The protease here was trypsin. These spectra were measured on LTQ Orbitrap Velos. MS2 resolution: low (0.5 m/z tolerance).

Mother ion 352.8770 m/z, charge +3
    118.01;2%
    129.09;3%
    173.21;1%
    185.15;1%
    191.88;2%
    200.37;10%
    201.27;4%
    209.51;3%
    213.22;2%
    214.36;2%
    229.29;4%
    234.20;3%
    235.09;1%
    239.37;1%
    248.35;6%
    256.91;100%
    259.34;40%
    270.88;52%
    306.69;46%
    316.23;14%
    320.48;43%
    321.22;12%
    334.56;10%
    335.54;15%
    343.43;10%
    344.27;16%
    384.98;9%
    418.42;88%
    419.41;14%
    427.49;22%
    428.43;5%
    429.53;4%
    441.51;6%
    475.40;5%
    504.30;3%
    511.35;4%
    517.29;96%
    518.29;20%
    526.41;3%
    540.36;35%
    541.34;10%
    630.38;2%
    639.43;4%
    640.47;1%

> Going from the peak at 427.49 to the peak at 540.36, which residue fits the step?
The gap comes to 112.87. The residue that fits is leucine or isoleucine (L/I), residue mass 113.08.

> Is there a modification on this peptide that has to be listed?
Modifications to report: none.

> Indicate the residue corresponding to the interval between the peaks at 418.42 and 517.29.
Gap 98.87: valine (V), residue mass 99.07.

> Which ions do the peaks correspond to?
200.37 [b2+], 259.34 [y4++], 270.88 [b5++], 320.48 [b6++], 384.98 [b7++], 418.42 [y3+], 419.41 [y3+ iso1], 427.49 [b4+], 428.43 [b4+ iso1], 517.29 [y4+], 518.29 [y4+ iso1], 540.36 [b5+], 541.34 [b5+ iso1], 639.43 [b6+], 640.47 [b6+ iso1]

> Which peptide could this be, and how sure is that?
* AKQVLVENR [confident]